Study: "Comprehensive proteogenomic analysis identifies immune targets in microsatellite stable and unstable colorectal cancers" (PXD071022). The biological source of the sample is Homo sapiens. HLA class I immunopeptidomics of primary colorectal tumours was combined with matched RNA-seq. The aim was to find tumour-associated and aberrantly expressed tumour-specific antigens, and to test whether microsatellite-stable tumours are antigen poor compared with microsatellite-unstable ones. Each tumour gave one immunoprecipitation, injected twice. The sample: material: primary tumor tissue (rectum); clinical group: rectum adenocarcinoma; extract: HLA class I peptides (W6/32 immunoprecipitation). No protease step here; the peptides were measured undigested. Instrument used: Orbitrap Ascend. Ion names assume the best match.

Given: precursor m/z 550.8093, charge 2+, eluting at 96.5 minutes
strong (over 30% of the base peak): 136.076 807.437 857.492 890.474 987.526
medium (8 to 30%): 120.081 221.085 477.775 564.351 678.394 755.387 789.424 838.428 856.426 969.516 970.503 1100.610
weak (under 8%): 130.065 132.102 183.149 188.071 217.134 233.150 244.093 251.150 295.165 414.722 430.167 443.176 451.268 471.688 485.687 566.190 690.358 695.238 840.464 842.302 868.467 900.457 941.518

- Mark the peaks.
  132.102 → y1 +L
233.150 → y2 +T
690.358 → y5 +RDW
789.424 → y6 +V
890.474 → y7 +T
987.526 → y8 +P
868.467 → b7
969.516 → b8 +T
970.503 → y8-NH3
183.149 → a2
941.518 → a8
1100.610 → prec
755.387 → int. PTVRDW

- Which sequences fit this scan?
  LPTVRDWTL (confidence 99%)

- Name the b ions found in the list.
  b7 and b8.

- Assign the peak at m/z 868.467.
  That's b7 at m/z 868.467, in other words the first 7 residues (LPTVRDW), charge 1+.

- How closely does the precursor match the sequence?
  That is an error of +1.3 ppm, since the calculated m/z is 550.8086.